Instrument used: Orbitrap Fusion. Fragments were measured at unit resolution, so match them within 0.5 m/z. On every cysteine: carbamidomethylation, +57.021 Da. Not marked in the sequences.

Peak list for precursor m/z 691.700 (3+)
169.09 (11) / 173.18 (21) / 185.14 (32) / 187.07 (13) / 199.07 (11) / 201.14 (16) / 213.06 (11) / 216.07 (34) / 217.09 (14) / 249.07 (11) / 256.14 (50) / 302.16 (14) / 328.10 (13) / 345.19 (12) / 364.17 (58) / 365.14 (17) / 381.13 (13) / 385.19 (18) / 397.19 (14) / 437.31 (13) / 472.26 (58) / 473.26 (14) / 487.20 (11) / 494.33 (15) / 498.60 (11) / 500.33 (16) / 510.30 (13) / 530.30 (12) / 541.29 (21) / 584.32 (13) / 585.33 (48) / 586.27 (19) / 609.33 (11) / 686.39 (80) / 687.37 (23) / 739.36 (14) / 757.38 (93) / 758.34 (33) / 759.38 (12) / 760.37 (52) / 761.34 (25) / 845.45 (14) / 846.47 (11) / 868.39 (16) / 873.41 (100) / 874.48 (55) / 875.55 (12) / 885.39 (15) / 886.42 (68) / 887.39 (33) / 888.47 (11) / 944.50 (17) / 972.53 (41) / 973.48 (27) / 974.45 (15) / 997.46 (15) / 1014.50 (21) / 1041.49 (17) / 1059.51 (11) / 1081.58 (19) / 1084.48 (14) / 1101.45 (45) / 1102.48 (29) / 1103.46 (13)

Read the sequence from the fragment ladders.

The precursor ion (m/z 691.700, charge 3+) has a neutral mass of 2072.078 Da.

The y-ion series, read from the C-terminus, with a start of 19.018 (water plus a proton):
y? 185.14: +166.12 = a gap, left open
y? 256.14: +71.00 = A
y? 385.19: +129.05 = E
y? 472.26: +87.07 = S
y? 585.33: +113.07 = L/I
y? 686.39: +101.06 = T
y? 757.38: +70.99 = A
y? 886.42: +129.04 = E
y? 1014.50: +128.08 = K/Q
y? 1101.45: +86.95 = S
MH+ - last y ion: 971.64 = a gap, left open

From the N-terminus, the b series, with one proton (1.007) as its origin:
b? 364.17: +363.16 = a gap, left open
b? 760.37: +396.20 = a gap, left open
b? 873.41: +113.04 = L/I
b? 972.53: +99.12 = V
b? 1059.51: +86.98 = S

Putting the steps together: <363.16><396.20>LVS(K/Q)EATLSEA<166.12>. This is not a full sequence. L = Leu or Ile.

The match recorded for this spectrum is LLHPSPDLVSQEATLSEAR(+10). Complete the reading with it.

LLH accounts for the 363.16 gap (calc. 363.227).
PSPD accounts for the 396.20 gap (calc. 396.164).
R(+10) accounts for the 166.12 gap (calc. 166.109).
Total: 2072.078 Da calculated, 2072.078 Da from the precursor.

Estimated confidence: 0.99
Annotation: 873.41 -> b8, 757.38 -> y7, 686.39 -> y6, 886.42 -> y8, 364.17 -> b3, 472.26 -> y4, 874.48 -> b8 13C, 760.37 -> b7, 256.14 -> y2, 585.33 -> y5, 1101.45 -> y10, 972.53 -> b9, 887.39 -> y8 13C, 758.34 -> y7 13C, 185.14 -> y1, 1102.48 -> y10 13C, 973.48 -> b9 13C, 761.34 -> b7 13C, 687.37 -> y6 13C, 1014.50 -> y9, 586.27 -> y5 13C, 385.19 -> y3, 365.14 -> b3 13C, 868.39 -> y8-18, 997.46 -> y9-17, 739.36 -> y7-18, 473.26 -> y4 13C, 1084.48 -> y10-17, 437.31 -> b8^2+, 530.30 -> b10^2+ or b5-18, 199.07 -> a2, 1059.51 -> b10